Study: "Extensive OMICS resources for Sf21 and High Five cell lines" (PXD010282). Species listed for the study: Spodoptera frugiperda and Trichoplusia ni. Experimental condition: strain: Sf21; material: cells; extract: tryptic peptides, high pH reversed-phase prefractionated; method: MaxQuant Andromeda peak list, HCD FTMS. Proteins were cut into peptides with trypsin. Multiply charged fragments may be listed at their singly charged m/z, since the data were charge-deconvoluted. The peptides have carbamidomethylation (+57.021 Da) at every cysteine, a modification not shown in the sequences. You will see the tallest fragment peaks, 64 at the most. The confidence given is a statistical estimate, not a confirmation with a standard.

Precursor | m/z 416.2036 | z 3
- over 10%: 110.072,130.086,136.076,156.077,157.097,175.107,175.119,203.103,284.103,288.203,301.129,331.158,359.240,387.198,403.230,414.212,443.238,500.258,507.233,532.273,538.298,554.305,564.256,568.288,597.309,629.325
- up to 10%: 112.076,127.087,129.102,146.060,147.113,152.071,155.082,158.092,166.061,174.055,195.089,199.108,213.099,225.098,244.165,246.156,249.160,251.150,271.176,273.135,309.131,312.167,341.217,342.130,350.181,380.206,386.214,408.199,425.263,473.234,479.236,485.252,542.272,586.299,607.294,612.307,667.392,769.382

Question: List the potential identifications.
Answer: YHLATPGGGM(ox)AR
Conf.: high, 99%

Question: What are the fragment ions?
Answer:
110.072 → H immonium
136.076 → Y immonium
158.092 → y1-NH3
175.119 → y1
246.156 → y2
273.135 → a2
301.129 → b2
331.158 → y7++
386.214 → a3
408.199 → y9-H2O++
414.212 → b3
443.238 → y5-CH4SO
485.252 → b4
500.258 → y6-CH4SO
507.233 → y5
542.272 → y11++
564.256 → y6
568.288 → b5-H2O
586.299 → b5
597.309 → y7-CH4SO

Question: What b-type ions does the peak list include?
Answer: b2, b3, b4 and b5.

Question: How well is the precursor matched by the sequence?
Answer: Referenced to the computed m/z of 416.2048, the error is -2.8 ppm.

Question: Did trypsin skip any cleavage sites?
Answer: It has none.